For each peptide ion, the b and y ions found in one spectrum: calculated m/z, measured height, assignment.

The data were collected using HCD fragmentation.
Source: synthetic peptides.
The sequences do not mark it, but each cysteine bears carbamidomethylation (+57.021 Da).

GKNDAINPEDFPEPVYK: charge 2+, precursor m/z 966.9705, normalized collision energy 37
147.113 13 y(1)
186.124 19 b(2)
300.167 9 b(3)
310.176 53 y(2)
409.245 6 y(3)
415.194 16 b(4)
486.231 18 b(5)
506.297 100 y(4)
599.315 23 b(6)
635.340 3 y(5)
713.358 13 b(7)
732.393 49 y(6)
879.461 27 y(7)
939.453 1 b(9)
994.488 10 y(8)
1054.480 6 b(10)
1123.531 4 y(9)
1201.548 6 b(11)
1220.583 44 y(10)
1334.626 14 y(11)
1427.644 3 b(13)
1447.710 4 y(12)

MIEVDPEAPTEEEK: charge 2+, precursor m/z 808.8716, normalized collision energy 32
147.113 2 y(1)
245.132 54 b(2)
276.155 3 y(2)
374.174 53 b(3)
405.198 4 y(3)
473.243 5 b(4)
515.240 12 y(9)(2+)
534.241 4 y(4)
588.270 5 b(5)
635.288 2 y(5)
732.341 56 y(6)
803.378 27 y(7)
932.421 6 y(8)
1029.474 100 y(9)
1144.500 28 y(10)
1243.569 12 y(11)
1372.611 10 y(12)

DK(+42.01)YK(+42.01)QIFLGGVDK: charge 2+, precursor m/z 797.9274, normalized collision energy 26
147.113 5 y(1)
262.140 21 y(2)
286.140 100 b(2)
361.208 5 y(3)
418.230 16 y(4)
449.203 44 b(3)
475.251 67 y(5)
573.830 5 y(10)(2+)
588.335 36 y(6)
619.309 30 b(4)
655.361 28 y(11)(2+)
735.404 76 y(7)
740.414 9 y(12)(2+)
747.367 19 b(5)
848.488 50 y(8)
860.451 26 b(6)
976.546 75 y(9)
1007.520 13 b(7)
1120.604 11 b(8)
1146.652 65 y(10)
1177.625 3 b(9)
1234.647 2 b(10)
1309.715 80 y(11)
1333.715 2 b(11)

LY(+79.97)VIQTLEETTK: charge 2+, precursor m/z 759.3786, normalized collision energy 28
147.113 5 y(1)
248.160 5 y(2)
349.208 9 y(3)
357.121 100 b(2)
456.189 100 b(3)
478.251 12 y(4)
569.273 36 b(4)
607.293 18 y(5)
697.332 10 b(5)
720.377 21 y(6)
798.380 4 b(6)
821.425 58 y(7)
911.464 1 b(7)
949.484 70 y(8)
1040.506 3 b(8)
1062.568 57 y(9)
1161.636 53 y(10)
1404.666 10 y(11)

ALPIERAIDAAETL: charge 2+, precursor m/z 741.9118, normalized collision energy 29
132.102 22 y(1)
185.128 20 b(2)
233.150 100 y(2)
282.181 4 b(3)
362.192 9 y(3)
395.265 3 b(4)
433.229 4 y(4)
490.282 2 b(9)(2+)
504.266 3 y(5)
525.801 6 b(10)(2+)
561.319 9 b(11)(2+)
619.293 2 y(6)
625.841 5 b(12)(2+)
649.851 18 y(12)(2+)
676.364 13 b(13)(2+)
680.409 10 b(6)
732.377 3 y(7)
751.446 3 b(7)
864.530 19 b(8)
959.516 3 y(9)
979.557 20 b(9)
1050.594 14 b(10)
1088.558 6 y(10)
1121.631 30 b(11)
1201.642 5 y(11)
1250.674 58 b(12)
1298.695 27 y(12)
1351.722 2 b(13)

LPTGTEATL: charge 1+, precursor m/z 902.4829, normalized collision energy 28
211.144 17 b(2)
233.150 4 y(2)
304.187 5 y(3)
312.192 7 b(3)
369.213 13 b(4)
470.261 30 b(5)
591.298 8 y(6)
599.304 79 b(6)
670.341 100 b(7)
692.346 10 y(7)
771.388 94 b(8)
789.399 71 y(8)

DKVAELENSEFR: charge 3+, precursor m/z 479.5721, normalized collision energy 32
175.119 16 y(1)
226.119 11 y(3)(2+)
244.129 12 b(2)
269.635 2 y(4)(2+)
272.142 2 b(5)(2+)
322.187 66 y(2)
326.656 1 y(5)(2+)
343.198 13 b(3)
414.235 15 b(4)
451.230 25 y(3)
538.262 54 y(4)
543.277 55 b(5)
652.305 100 y(5)
656.361 32 b(6)
781.348 21 y(6)
785.404 6 b(7)
894.432 2 y(7)
899.447 2 b(8)

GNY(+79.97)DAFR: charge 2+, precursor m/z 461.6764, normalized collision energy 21
172.072 40 b(2)
175.119 38 y(1)
322.187 50 y(2)
393.224 46 y(3)
415.101 29 b(3)
433.166 50 y(6)(2+)
508.251 58 y(4)
530.128 14 b(4)
601.165 7 b(5)
748.234 3 b(6)
751.281 100 y(5)

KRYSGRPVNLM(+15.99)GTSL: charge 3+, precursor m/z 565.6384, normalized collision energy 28
132.102 54 y(1)
219.134 100 y(2)
320.182 4 y(3)
374.714 5 b(6)(2+)
377.203 2 y(4)
472.775 4 b(8)(2+)
529.796 12 b(9)(2+)
586.338 32 b(10)(2+)
659.856 73 b(11)(2+)
688.367 41 b(12)(2+)
738.891 96 b(13)(2+)
782.407 80 b(14)(2+)

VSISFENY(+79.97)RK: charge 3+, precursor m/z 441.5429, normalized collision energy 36
147.113 7 y(1)
187.108 24 b(2)
303.214 6 y(2)
330.647 8 y(4)(2+)
395.168 22 y(5)(2+)
468.702 51 y(6)(2+)
512.218 73 y(7)(2+)
546.244 20 y(3)
568.760 7 y(8)(2+)
612.276 4 y(9)(2+)
660.286 79 y(4)
789.329 44 y(5)
936.398 41 y(6)
1023.430 100 y(7)

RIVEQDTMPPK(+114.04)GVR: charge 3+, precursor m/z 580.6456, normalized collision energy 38
175.119 13 y(1)
270.192 3 b(2)
313.685 2 b(5)(2+)
331.209 4 y(3)
335.703 15 y(5)(2+)
369.261 14 b(3)
384.230 42 y(6)(2+)
498.303 16 b(4)
573.347 7 y(4)
626.362 12 b(5)
670.399 50 y(5)
741.389 48 b(6)
767.452 100 y(6)
842.437 29 b(7)
898.493 9 y(7)
973.477 10 b(8)
999.540 4 y(8)

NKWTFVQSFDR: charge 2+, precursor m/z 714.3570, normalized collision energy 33
175.119 27 y(1)
243.145 36 b(2)
290.146 2 y(2)
429.224 28 b(3)
437.214 3 y(3)
524.246 10 y(4)
530.272 7 b(4)
652.305 17 y(5)
657.336 8 y(10)(2+)
677.341 2 b(5)
751.373 23 y(6)
776.409 2 b(6)
898.442 36 y(7)
999.489 100 y(8)
1185.569 98 y(9)